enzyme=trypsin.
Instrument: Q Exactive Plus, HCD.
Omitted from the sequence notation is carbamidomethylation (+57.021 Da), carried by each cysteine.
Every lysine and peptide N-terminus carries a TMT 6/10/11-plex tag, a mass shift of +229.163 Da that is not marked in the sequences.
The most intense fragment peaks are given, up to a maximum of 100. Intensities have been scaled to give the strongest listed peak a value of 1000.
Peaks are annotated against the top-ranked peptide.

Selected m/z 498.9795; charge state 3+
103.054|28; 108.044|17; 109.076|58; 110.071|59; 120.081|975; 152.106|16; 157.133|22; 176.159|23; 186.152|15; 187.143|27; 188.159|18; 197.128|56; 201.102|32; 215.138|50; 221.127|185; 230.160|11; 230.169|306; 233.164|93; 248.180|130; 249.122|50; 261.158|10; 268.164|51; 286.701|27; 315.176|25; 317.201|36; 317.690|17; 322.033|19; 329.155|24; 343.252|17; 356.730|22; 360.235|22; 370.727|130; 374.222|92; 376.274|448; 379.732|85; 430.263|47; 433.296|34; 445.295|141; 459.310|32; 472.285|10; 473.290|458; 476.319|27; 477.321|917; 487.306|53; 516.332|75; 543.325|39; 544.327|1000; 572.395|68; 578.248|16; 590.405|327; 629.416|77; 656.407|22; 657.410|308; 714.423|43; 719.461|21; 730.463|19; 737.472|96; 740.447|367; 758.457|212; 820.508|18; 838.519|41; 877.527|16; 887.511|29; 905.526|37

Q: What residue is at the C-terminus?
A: K = lysine.

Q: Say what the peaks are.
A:
ion	m/z
y1 +K	376.274
y2 +T	477.321
y3 +L	590.405
y4 +F	737.472
y5 +T	838.519
b1 +S	317.201
b2 +G	374.222
b3 +V	473.290
b4 +A	544.327
b5 +I	657.410
b6 +T	758.457
b7 +F	905.526
y2-18	459.310
y2-18(2+)	230.160
y3-18	572.395
y3-18(2+)	286.701
y4-18	719.461
y4-18(2+)	360.235
y5-18	820.508
b6-18	740.447
b7-18	887.511
a3	445.295
a4	516.332
a5	629.416
a6	730.463
a7	877.527
int IT-28	187.143
int IT-18	197.128
int IT	215.138
int TF-28	221.127
int FL-28	233.164
int TF	249.122
int FL	261.158
F immonium	120.081
intact tag	230.169

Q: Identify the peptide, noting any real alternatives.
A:
- SGVAITFLTK (almost certain)

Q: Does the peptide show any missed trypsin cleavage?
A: Missed sites: 0.

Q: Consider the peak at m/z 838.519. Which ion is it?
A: You are looking at y5 at m/z 838.519, which corresponds to the last 5 residues (TFLTK), charge 1+.

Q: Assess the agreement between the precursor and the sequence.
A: The mass error is -3.8 ppm, as the calculated m/z is 498.9814.